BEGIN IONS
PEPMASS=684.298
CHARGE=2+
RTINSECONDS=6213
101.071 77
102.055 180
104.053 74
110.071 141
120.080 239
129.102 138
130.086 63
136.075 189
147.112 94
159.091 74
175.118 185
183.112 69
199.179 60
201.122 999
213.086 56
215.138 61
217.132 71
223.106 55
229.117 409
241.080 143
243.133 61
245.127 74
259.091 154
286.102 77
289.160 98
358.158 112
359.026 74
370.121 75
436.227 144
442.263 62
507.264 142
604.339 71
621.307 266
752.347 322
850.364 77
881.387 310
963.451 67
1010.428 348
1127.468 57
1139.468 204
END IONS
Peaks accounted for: 175.118 y1+; 289.160 y2+; 436.227 y3+; 507.264 y4+; 621.307 y5+; 752.347 y6+; 881.387 y7+; 1010.428 y8+; 1139.468 y9+; 229.117 b2+; 358.158 b3+; 201.122 a2+; 215.138 int LE-CO; 241.080 int EE-H2O; 243.133 int LE; 259.091 int EE; 102.055 imm. E; 104.053 imm. M; 120.080 imm. F
Candidate: DLEEEMNAFNR
Match probability: 0.99
Could also be: none in contention
Chemical formula: C56H86N16O22S
Theoretical neutral mass: 1366.5823 Da
Intensity explained: 72%
Cleavages seen: 9 of 10
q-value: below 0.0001
Protein: Septin (SEPTIN8, A0A671YAC4)
Position in protein: 391-401
Species: Sparus aurata
Stretches of unproven order: D1-L2

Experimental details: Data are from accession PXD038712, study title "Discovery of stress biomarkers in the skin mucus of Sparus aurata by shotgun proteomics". Species: Sparus aurata. Conditions of this sample: material: skin mucus; treatment: repeated net-handling. Proteolytic enzyme: trypsin. For these measurements the instrument was Q Exactive.